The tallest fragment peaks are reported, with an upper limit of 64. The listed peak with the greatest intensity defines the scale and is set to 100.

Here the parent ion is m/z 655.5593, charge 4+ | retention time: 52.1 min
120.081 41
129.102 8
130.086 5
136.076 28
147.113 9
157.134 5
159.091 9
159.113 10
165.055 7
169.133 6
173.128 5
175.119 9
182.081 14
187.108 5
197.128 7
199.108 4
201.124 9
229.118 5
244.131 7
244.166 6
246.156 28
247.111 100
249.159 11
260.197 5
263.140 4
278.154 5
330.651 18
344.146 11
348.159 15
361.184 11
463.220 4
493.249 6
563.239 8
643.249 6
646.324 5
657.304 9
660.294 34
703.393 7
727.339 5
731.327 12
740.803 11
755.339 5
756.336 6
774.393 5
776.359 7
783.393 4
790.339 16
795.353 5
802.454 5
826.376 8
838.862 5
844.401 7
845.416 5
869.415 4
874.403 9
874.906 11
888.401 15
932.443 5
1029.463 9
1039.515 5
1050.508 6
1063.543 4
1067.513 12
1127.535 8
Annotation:
- F immonium, 120.081
- y(6), 660.294
- Y immonium, 136.076
- y(2), 246.156
- y(6) 2+, 330.651
- b(13) 2+, 790.339
- b(15) 2+, 888.401
- y(7), 731.327
- y(16)-H2O 2+, 874.906
- y(3), 361.184
- b(12) 2+, 740.803
- y(1), 175.119
- y(5), 563.239
- y(8), 844.401
- b(6), 756.336
- b(5), 643.249
- y(17) 2+, 932.443
- b(14) 2+, 838.862
Best hit: FNDEHIPESPYLVPVIAPSDDAR and a calcium ion in place of two protons (+37.947 Da), position not fixed by the fragments [0.90]
Protein: Filamin-B (FLNB, O75369) | Position in protein: 2266-2288 | Protein's organism: Homo sapiens | Neutral mass: 2618.208 Da

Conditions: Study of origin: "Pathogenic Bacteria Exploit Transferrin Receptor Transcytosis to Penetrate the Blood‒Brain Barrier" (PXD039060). In terms of species, the sample is from Homo sapiens. Experimental condition: strain: HBMEC (human brain microvascular endothelial cells). Proteolysis: trypsin. Acquisition: HCD on Q Exactive HF.